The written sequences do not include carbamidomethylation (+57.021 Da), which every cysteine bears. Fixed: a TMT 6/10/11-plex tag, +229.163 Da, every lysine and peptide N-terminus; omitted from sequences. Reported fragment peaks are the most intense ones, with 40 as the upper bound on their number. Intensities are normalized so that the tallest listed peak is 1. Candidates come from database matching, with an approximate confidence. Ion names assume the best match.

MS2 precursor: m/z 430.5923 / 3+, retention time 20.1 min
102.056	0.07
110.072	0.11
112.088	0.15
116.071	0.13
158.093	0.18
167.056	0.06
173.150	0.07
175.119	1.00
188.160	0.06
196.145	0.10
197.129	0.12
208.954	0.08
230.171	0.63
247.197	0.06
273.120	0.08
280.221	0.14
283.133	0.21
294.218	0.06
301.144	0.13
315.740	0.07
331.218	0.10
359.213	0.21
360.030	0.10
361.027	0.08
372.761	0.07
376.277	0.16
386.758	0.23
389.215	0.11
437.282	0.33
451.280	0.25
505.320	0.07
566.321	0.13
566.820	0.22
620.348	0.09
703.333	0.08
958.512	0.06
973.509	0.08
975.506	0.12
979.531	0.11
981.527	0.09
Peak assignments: 175.119: y1 +R | 389.215: y3 +VD | 703.333: y6 +ANE | 294.218: b1^2+ +K | 386.758: b3^2+ +AN | 451.280: b4^2+ +E | 158.093: y1-NH3 | 273.120: y2-NH3 | 102.056: E immonium | 112.088: R-NH3 immonium | 230.171: whole tag
Candidate: KANEVDR 0.98
Mods: only the fixed ones; Elemental formula: C49[13C]8H98N14[15N]2O17; Calculated monoisotopic mass: 1288.7505 Da; Precursor mass error: +3.5 ppm; Residues the ladder does not order: A2-N3, V5-D6

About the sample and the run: Organism(s): Mus musculus. Experimental condition: material: skeletal muscle. The proteins had been digested by trypsin. The peptides were measured on Q Exactive HF.